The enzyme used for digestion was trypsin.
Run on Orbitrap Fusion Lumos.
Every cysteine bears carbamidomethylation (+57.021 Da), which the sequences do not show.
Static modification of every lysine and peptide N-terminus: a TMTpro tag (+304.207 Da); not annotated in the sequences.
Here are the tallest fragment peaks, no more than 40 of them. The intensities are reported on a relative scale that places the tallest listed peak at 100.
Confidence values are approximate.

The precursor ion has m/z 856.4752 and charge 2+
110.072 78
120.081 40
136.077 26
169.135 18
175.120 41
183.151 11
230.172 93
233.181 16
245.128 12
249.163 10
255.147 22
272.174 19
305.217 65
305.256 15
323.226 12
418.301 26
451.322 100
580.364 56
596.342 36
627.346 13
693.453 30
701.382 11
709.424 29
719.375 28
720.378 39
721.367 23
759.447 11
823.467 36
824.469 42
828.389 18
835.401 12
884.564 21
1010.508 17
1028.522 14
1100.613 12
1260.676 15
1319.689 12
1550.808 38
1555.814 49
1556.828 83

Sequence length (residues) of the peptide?
It contains 12 residues.

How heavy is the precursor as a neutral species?
1710.936 Da, from (m/z − 1.00728) × 2.

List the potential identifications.
FCSEISLIVSPR
Assignment confidence: 0.99

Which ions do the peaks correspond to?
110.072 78 ?
120.081 40 imm. F
136.077 26 ?
169.135 18 ?
175.120 41 y1
183.151 11 ?
230.172 93 ?
233.181 16 ?
245.128 12 ?
249.163 10 ?
255.147 22 y2-NH3
272.174 19 y2
305.217 65 intact tag
305.256 15 ?
323.226 12 ?
418.301 26 ?
451.322 100 ?
580.364 56 ?
596.342 36 ?
627.346 13 ?
693.453 30 ?
701.382 11 ?
709.424 29 ?
719.375 28 ?
720.378 39 ?
721.367 23 ?
759.447 11 ?
823.467 36 ?
824.469 42 ?
828.389 18 b4
835.401 12 ?
884.564 21 y8
1010.508 17 b6-H2O
1028.522 14 b6
1100.613 12 ?
1260.676 15 y11
1319.689 12 ?
1550.808 38 ?
1555.814 49 ?
1556.828 83 ?

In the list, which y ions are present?
y1, y2, y8 and y11.

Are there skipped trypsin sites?
None.

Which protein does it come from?
Formin-2 (Fmn2, Q9JL04), residues 768 to 779.

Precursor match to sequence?
Theoretical m/z = 856.4722, thus error = +3.5 ppm.